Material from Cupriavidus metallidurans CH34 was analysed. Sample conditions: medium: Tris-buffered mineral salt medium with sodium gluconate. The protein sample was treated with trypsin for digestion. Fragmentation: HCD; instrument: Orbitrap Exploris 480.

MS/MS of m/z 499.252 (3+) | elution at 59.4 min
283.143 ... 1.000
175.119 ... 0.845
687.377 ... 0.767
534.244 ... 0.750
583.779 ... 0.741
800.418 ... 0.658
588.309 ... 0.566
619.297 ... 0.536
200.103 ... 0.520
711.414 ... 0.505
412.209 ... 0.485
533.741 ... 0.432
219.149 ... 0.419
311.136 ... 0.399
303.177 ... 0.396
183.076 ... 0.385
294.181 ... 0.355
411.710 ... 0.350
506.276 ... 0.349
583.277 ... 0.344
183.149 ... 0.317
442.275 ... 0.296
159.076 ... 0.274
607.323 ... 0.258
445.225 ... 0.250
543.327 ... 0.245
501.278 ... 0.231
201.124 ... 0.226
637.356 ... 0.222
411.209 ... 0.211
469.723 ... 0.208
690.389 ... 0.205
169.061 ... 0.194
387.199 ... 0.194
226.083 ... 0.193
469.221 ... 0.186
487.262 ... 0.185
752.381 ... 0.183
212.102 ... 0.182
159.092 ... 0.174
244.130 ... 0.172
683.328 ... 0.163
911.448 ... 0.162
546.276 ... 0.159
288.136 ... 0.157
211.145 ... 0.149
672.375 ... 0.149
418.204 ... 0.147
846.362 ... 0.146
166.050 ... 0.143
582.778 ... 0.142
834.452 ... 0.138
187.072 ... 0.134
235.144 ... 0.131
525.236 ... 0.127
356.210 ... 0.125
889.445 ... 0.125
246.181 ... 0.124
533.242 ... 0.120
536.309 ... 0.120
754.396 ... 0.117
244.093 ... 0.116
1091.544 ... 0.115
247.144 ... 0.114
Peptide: GTFVTTHYEDVVK (probable)
Calculated mass: 1494.7355 Da; Share of listed intensity explained: 9%; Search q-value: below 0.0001; Order not shown by the fragments: G1-T2, F3-V4, Y8-V11, V12-K13
Peak assignments: y2 at 246.18; y6 at 752.38; y7 at 889.45; y7++ at 445.23; y9 at 1091.54; y9++ at 546.28; b2 at 159.08; b3-H2O at 288.14; b4-H2O at 387.20